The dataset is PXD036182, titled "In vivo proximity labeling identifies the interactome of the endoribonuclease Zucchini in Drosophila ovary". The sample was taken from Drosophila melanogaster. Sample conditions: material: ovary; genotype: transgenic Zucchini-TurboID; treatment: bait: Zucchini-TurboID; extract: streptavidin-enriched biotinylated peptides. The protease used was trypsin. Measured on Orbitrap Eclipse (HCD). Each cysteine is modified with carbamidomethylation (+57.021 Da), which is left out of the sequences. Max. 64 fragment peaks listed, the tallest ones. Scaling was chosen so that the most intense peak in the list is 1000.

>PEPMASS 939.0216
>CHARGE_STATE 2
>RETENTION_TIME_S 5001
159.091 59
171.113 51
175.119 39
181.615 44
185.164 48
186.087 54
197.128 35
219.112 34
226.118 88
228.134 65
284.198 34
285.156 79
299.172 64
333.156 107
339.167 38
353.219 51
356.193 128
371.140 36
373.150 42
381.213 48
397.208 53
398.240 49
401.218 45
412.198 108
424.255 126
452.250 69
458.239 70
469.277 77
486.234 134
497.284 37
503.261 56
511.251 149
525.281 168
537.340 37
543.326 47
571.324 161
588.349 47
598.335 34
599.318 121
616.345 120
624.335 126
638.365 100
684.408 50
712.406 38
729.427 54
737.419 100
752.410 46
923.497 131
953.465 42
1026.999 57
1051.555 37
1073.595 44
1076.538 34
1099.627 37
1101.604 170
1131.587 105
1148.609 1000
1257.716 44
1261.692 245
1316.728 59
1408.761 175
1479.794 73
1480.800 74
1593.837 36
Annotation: 397.208 y3 +SYK; 511.251 y4 +N; 624.335 y5 +I; 737.419 y6 +L; 923.497 y7 +W; 1051.555 y8 +Q; 1148.609 y9 +P; 1261.692 y10 +L; 1408.761 y11 +F; 1479.794 y12 +A; 1593.837 y13 +N; 171.113 b2 +LG; 284.198 b3 +L; 398.240 b4 +N; 469.277 b5 +A; 616.345 b6 +F; 729.427 b7 +L; 1131.587 y9-NH3; 381.213 b4-NH3; 452.250 b5-NH3; 598.335 b6-H2O; 599.318 b6-NH3; 712.406 b7-NH3; 588.349 a6; 186.087 int. NA; 219.112 int. AF; 226.118 int. PQ; 228.134 int. LN; 285.156 int. GLN; 299.172 int. LNA; 333.156 int. NAF; 356.193 int. GLNA; 412.198 int. PQW; 525.281 int. LPQW; 638.365 int. PQWLI; 752.410 int. PQWLIN; 159.091 Imm-W; 1480.800 y12 isotope
Top candidate: LGLNAFLPQWLINSYK, 0.99
Modifications: none
Chemical formula: C91H137N21O22
Theoretical neutral mass: 1876.0247 Da
Explained intensity: 72%
Cleavages seen: 12 of 15
Specificity: one end was not made by the enzyme
Order taken from the database: L1-G2, S14-K16